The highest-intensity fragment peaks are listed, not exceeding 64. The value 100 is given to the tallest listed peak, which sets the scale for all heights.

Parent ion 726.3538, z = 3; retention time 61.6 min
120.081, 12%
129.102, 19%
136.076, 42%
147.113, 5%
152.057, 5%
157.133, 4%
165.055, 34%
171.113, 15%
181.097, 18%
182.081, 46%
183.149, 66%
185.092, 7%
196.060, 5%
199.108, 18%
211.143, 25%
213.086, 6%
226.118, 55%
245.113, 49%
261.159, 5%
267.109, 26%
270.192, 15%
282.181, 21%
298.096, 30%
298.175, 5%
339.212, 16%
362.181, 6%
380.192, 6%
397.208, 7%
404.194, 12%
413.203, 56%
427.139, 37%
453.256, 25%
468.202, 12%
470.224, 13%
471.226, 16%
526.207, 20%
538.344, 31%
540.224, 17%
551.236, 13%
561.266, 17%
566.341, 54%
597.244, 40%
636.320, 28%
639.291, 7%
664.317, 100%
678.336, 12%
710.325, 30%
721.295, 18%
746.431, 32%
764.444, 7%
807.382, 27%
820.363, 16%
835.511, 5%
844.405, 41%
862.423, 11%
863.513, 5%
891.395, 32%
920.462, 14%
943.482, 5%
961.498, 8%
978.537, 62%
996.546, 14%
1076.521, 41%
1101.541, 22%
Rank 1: RLS[+79.9663]NLPTVDPIAVC[+57.0215]HELY, probability 0.99
Chemical formula: C93H150N25O31PS
Calculated mass: 2176.0388 Da
Mass error: +0.4 ppm
Matched intensity: 71%
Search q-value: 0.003
Organism: Mus musculus
Peptide ends: one end was not made by the enzyme
Fragment ions:
| m/z | ion |
|---|---|
| 136.076 | Imm-Y |
| 171.113 | AV internal |
| 181.097 | PT-H2O internal |
| 182.081 | y1 |
| 183.149 | LP-CO internal |
| 185.092 | DP-CO internal |
| 199.108 | PT internal |
| 211.143 | LP internal |
| 213.086 | DP internal |
| 267.109 | HE internal |
| 270.192 | b2 |
| 282.181 | PIA internal |
| 298.096 | C[+57.0215]H internal |
| 298.175 | PTV internal |
| 339.212 | b3-H3PO4 |
| 362.181 | HEL-H2O internal |
| 380.192 | HEL internal |
| 397.208 | DPIA internal |
| 413.203 | PTVD internal |
| 427.139 | C[+57.0215]HE internal |
| 453.256 | b4-H3PO4 |
| 468.202 | AVC[+57.0215]H internal |
| 526.207 | VC[+57.0215]HE internal |
| 540.224 | C[+57.0215]HEL internal |
| 551.236 | b4 |
| 561.266 | y4 |
| 566.341 | b5-H3PO4 |
| 636.320 | a5 |
| 664.317 | b5 |
| 678.336 | PIAVC[+57.0215]H internal |
| 721.295 | y5 |
| 764.444 | b7-H3PO4 |
| 820.363 | y6 |
| 844.405 | b7-H2O |
| 862.423 | b7 |
| 863.513 | b8-H3PO4 |
| 891.395 | y7 |
| 943.482 | b8-H2O |
| 961.498 | b8 |
| 978.537 | b9-H3PO4 |
| 1076.521 | b9 |
| 1101.541 | y9 |

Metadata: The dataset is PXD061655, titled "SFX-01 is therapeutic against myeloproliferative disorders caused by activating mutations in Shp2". The sample was taken from Mus musculus. Sample details: material: CD11b+ myeloid bone marrow cells; genotype: Ptpn11 D61G heterozygous; time: 2 h; medium: serum-free medium; extract: TiO2-enriched phosphopeptides. Digestion protease: trypsin. Analysis was carried out on Q Exactive.